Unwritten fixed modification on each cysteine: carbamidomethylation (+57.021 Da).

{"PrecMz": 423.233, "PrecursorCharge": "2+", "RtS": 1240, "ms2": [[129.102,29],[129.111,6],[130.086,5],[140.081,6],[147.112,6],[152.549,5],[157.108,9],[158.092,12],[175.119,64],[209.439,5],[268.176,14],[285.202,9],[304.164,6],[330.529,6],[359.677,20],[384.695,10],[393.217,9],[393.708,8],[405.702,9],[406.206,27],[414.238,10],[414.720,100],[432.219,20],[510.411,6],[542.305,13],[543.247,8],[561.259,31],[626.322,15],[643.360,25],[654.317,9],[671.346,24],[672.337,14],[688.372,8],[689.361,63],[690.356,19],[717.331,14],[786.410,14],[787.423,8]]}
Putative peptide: RKGEAER (60%); or KRAADER (35%)
What each peak is (best match):
175.119 y1
304.164 y2
561.259 y5
689.361 y6
285.202 b2
542.305 b5
671.346 b6
157.108 y1-H2O
158.092 y1-NH3
543.247 y5-H2O
672.337 y6-NH3
268.176 b2-NH3
654.317 b6-NH3
129.111 a1
414.720 parent-NH3²⁺

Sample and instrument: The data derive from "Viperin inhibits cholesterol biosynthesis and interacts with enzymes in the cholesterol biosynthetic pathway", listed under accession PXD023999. Species: Homo sapiens. Conditions of this sample: strain: HEK293T; material: cells; genotype: 3x-FLAG-viperin overexpression; treatment: anti-FLAG pull-down; extract: anti-FLAG immunoprecipitation. The enzyme used for digestion was trypsin. Precursors were fragmented using HCD; instrument: Orbitrap Fusion.